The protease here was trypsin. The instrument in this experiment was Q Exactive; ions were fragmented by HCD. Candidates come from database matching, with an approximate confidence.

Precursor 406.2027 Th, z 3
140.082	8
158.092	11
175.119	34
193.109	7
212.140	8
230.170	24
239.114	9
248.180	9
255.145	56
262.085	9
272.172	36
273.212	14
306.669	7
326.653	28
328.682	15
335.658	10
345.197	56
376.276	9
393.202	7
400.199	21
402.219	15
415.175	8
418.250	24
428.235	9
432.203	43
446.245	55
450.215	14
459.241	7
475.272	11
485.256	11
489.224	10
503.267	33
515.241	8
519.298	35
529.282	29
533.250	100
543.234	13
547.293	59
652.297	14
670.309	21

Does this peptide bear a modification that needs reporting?
Yes; a TMT 6/10/11-plex tag on the N-terminus and carbamidomethylation on C6.

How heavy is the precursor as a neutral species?
1215.586 Da. Working: subtract the proton mass 1.00728 from the m/z, then multiply by 3.

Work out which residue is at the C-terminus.
R, that is, arginine.

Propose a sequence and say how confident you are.
- [+229.1629]-DTTHTC[+57.0215]PR [0.99]

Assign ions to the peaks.
y1-17 = 158.092, y1 = 175.119, whole tag = 230.170, internal-TH = 239.114, y2-17 = 255.145, internal-TC[+57.0215] = 262.085, y2 = 272.172, y5-18(2+) = 326.653, y5(2+) = 335.658, b1 = 345.197, b5(2+) = 393.202, parent-18(3+) = 400.199, y3-17 = 415.175, a2 = 418.250, b2-18 = 428.235, y3 = 432.203, b2 = 446.245, y4-18 = 515.241, a3 = 519.298, b3-18 = 529.282, y4 = 533.250, b3 = 547.293, y5-18 = 652.297, y5 = 670.309

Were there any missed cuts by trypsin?
None.

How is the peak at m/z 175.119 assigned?
The m/z 175.119 peak is y1, meaning the last residue (R), charge 1+.

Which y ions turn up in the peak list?
y1, y2, y3, y4 and y5.

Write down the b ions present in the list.
b1, b2, b3 and b5.